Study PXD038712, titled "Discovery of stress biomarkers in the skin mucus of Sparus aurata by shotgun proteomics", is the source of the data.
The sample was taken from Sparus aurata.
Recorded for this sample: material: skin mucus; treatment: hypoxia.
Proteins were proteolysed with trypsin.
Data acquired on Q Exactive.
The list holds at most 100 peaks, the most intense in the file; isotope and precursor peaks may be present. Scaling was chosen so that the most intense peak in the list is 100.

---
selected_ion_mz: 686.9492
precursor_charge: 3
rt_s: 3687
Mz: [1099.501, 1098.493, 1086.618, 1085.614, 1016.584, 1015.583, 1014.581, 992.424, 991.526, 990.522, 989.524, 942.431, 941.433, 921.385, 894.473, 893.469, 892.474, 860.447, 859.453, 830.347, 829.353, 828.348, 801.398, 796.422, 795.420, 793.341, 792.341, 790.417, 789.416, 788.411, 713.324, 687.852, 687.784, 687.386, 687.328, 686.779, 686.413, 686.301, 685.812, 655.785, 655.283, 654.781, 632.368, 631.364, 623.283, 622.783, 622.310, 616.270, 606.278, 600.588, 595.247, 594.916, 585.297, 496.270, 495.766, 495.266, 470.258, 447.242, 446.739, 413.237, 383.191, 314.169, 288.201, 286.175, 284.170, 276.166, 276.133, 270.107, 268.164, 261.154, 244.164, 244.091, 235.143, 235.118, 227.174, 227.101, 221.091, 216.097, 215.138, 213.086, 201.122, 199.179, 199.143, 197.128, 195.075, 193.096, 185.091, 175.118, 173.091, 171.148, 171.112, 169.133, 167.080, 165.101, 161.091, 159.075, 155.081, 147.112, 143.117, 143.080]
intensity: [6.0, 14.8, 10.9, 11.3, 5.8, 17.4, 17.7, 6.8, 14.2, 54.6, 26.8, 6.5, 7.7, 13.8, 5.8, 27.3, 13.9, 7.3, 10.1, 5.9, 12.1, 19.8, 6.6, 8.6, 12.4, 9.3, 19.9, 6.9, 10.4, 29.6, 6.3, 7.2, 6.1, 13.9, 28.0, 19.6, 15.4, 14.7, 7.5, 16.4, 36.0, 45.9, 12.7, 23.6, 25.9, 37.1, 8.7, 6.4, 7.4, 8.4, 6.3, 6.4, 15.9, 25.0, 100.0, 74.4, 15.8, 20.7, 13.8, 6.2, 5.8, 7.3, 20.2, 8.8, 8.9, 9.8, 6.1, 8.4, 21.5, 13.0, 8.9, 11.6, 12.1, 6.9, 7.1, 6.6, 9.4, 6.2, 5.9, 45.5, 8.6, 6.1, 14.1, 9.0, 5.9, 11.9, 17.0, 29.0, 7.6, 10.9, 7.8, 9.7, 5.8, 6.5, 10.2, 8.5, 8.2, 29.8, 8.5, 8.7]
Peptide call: STPDSTYEDAAEGEMYHR
Certainty: fairly confident, 90%
Close rivals: n/a
PTMs: none
Formula: C85H123N23O35S
Backbone bonds with an ion: 5 of 17
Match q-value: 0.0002
Residues whose order the peaks leave open: S1-A10, G13-E14, M15-H17
Interpreted peaks: y1 (175.12); y6 (792.34); y7 (921.39); a2 (161.09); y6 iso1 (793.34); y4 (606.28); y8 (992.42)